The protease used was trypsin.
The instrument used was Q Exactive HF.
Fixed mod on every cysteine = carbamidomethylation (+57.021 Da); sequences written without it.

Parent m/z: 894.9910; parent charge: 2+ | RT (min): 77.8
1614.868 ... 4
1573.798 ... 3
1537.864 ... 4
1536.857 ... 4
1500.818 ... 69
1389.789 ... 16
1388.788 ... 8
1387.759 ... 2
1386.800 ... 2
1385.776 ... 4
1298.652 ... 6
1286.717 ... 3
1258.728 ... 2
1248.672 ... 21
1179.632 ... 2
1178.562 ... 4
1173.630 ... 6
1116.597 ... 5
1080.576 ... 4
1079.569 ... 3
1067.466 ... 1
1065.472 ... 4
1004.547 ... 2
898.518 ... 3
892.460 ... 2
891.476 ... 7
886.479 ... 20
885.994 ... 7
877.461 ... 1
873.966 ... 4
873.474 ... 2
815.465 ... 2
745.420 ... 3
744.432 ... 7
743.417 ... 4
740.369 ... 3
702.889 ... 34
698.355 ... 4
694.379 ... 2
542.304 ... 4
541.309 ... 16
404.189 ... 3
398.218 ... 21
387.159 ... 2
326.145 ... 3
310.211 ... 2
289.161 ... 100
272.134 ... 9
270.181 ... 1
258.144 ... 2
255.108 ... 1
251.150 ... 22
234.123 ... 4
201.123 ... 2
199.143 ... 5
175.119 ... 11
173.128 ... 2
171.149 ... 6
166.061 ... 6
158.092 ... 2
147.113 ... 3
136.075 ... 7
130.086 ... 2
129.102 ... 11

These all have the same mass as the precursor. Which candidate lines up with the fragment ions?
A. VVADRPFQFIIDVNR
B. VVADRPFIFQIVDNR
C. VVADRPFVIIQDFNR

The answer is B, VVADRPFIFQIVDNR. Matches (b and y ions) = 12 for A, 16 for B and 10 for C.

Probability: 99%
Identified fragments: 289.161: y2; 1500.818: b13; 702.889: y11++; 1248.672: y10; 886.479: precursor-NH3++; 541.309: b5; 175.119: y1; 272.134: y2-NH3; 885.994: precursor-H2O++; 891.476: y7; 171.149: a2; 1173.630: b10; 199.143: b2; 1614.868: b14; 1385.776: b12; 1573.798: y13-NH3; 1286.717: b11; 404.189: y3; 898.518: b8; 1387.759: y11-NH3; 158.092: y1-NH3; 1004.547: y8; 694.379: y11-NH3++; 387.159: y3-NH3; 1258.728: a11; 270.181: b3